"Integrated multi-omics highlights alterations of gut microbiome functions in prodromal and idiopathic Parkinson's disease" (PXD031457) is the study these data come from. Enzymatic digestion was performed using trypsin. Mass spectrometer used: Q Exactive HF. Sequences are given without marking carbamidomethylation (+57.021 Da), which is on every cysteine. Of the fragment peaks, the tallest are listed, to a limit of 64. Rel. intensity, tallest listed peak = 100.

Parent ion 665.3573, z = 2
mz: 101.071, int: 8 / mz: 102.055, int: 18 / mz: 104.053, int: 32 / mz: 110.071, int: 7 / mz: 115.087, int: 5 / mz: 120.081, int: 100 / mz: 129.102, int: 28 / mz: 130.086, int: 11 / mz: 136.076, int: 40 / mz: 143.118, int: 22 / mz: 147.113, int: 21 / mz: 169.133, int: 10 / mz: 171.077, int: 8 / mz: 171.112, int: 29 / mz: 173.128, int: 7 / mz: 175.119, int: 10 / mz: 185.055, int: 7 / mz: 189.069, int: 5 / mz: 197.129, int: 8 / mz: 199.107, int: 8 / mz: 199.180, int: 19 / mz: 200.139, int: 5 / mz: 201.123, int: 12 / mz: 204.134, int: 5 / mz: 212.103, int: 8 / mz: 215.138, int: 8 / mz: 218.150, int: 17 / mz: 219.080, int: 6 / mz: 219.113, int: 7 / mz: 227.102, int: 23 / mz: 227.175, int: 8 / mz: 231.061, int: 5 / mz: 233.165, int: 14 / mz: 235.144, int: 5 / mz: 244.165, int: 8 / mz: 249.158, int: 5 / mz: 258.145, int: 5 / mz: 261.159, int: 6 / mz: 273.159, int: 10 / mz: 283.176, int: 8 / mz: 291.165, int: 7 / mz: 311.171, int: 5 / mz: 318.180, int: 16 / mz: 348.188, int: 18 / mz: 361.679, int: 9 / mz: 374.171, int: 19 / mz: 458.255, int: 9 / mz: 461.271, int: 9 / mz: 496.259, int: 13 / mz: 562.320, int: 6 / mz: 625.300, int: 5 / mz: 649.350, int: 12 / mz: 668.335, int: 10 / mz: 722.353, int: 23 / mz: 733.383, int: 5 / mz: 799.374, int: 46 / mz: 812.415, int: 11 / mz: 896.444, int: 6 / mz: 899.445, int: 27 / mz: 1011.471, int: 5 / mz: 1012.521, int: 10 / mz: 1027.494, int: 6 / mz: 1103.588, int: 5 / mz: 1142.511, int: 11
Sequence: VAFLSYSTLGSGK
Confidence in the match: confident, 99%
Modified residues: none; Molecular formula: C61H96N14O19; Calculated mass: 1328.6976 Da; Precursor mass error: +1.8 ppm; Share of listed intensity explained: 52%; Backbone bonds with an ion: 11 of 12; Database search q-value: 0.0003; Observed mass: 1328.700 Da; Order taken from the database: V1-A2
Matched peaks: 120.081 [immonium F] | 136.076 [immonium Y] | 171.112 [b2] | 129.102 [y1-H2O] | 899.445 [y9] | 143.118 [a2] | 147.113 [y1] | 348.188 [y4] | 318.180 [b3] | 233.165 [FL-CO internal] | 649.350 [y7] | 201.123 [LS internal] | 812.415 [y8] | 130.086 [y1-NH3] | 273.159 [y3-H2O] | 1012.521 [y10] | 461.271 [y5] | 197.129 [TL-H2O internal] | 215.138 [TL internal] | 291.165 [y3] | 219.113 [AF internal] | 173.128 [LS-CO internal] | 261.159 [FL internal] | 562.320 [y6] | 204.134 [y2] | 258.145 [LGS internal]